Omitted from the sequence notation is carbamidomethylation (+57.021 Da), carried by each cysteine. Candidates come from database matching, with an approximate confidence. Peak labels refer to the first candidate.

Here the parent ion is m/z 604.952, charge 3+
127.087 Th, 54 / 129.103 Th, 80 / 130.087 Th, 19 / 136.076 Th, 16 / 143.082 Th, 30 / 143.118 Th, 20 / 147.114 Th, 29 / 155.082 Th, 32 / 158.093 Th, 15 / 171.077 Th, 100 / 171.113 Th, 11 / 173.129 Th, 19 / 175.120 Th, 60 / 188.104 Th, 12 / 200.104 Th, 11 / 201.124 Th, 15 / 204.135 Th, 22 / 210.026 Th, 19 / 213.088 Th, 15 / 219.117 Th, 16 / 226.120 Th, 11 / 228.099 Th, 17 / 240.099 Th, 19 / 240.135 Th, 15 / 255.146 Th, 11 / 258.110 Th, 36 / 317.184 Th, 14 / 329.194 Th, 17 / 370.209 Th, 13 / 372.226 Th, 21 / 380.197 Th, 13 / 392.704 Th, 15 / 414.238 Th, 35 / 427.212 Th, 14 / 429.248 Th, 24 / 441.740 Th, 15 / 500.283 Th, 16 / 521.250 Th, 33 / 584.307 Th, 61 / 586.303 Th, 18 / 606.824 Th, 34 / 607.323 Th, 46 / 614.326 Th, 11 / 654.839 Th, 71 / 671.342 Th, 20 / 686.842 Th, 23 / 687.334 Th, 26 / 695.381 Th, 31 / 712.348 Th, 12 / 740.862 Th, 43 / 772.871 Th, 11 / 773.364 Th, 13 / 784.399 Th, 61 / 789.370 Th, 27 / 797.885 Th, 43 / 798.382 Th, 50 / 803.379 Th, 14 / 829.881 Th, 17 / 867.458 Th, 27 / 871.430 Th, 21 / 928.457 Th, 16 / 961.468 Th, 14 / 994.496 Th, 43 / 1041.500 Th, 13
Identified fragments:
mz,ion
175.120,y1 +R
329.194,y3 +GP
380.197,y7^2
686.842,y13^2
772.871,y15^2 +GD
829.881,y16^2 +N
155.082,b2 +GP
158.093,y1-NH3
255.146,y2-NH3
994.496,y10-CH4SO
521.250,y10-NH3^2
654.839,y13-CH4SO^2
740.862,y15-CH4SO^2
797.885,y16-CH4SO^2
127.087,a2
798.382,y16-CH4SO^2 13C
Match: GPNGDTGRP[Oxidation]GEP[Oxidation]GLM[Oxidation]GPR [35%]
Observed mass: 1811.834 Da

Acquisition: The study's record names Rattus norvegicus and Cavia porcellus. Experimental condition: run type: fraction series; material: cochlea (whole tissue); health: healthy; extract: SDS-PAGE in-gel trypsin digest; fraction: gel slice 2. The digesting enzyme was trypsin. Setup: Q Exactive, HCD.